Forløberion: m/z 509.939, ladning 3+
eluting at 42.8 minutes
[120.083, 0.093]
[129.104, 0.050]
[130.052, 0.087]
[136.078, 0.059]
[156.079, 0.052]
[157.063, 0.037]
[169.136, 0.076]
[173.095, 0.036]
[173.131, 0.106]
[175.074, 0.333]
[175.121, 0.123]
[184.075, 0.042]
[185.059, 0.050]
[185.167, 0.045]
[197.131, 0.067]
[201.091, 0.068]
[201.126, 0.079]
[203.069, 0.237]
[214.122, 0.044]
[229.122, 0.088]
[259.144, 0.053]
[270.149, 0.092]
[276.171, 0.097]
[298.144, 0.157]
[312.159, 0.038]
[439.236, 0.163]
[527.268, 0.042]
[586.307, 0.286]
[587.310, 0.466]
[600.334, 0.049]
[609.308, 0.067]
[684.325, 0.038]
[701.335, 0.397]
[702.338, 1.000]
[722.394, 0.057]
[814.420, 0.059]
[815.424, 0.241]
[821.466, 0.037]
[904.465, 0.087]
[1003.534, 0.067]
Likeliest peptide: VNDPVVTYLHDQK
Certainty: fairly confident
Calculated mass: 1526.7729 Da | Cleavages seen: 5 of 12 | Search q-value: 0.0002 | Measured neutral mass: 1526.795 Da | Order taken from the database: V1-N2, P4-V5, T7-L9, H10-K13
Assigned peaks: {"904.465": "y7", "1003.534": "y8", "136.078": "imm. Y", "129.104": "y1-H2O", "600.334": "y10++", "214.122": "b2", "527.268": "y4"}
Looks chimeric with: DSIDFYTR (2+, m/z 508.74): y1 175.121, b2 203.069, y2 276.171, y3 439.236, y4 586.307, y5 701.335, y6 814.420

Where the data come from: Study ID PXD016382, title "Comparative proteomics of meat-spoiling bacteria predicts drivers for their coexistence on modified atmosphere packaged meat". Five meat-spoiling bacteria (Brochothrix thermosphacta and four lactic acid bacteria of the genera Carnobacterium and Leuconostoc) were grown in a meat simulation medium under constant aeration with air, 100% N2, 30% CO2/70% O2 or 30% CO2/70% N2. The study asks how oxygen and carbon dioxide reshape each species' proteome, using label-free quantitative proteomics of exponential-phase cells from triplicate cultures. The sample: material: bacterial cells; medium: meat simulation medium; time: exponential growth phase. Protein digestion was performed with trypsin. Setup: Q Exactive HF-X, HCD.